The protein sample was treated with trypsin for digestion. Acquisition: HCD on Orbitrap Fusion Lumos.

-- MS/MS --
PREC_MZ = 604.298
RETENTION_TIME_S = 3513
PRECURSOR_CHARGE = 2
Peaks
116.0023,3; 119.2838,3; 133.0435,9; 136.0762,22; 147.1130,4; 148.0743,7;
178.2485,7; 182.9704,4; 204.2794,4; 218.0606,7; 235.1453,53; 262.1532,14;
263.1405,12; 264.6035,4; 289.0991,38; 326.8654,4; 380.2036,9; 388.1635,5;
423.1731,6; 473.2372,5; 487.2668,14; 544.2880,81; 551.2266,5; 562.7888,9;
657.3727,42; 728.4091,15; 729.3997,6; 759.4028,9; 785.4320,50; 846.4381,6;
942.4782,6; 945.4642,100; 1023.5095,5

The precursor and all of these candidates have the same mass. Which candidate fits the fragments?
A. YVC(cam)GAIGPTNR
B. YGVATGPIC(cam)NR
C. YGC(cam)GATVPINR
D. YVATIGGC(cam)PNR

Which one? A, YVC(cam)GAIGPTNR. The b and y ion matches total 10 for A, 1 for B, 0 for C and 3 for D.

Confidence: 99%
Assignments:
| m/z | ion |
|---|---|
| 133.04 | Imm-C(cam) |
| 136.08 | Imm-Y |
| 218.06 | int C(cam)G |
| 235.15 | a2 |
| 263.14 | b2 |
| 289.10 | int C(cam)GA |
| 423.17 | b3 |
| 473.24 | y9++ |
| 487.27 | y4 |
| 544.29 | y5 |
| 551.23 | b5 |
| 657.37 | y6 |
| 728.41 | y7 |
| 785.43 | y8 |
| 945.46 | y9 |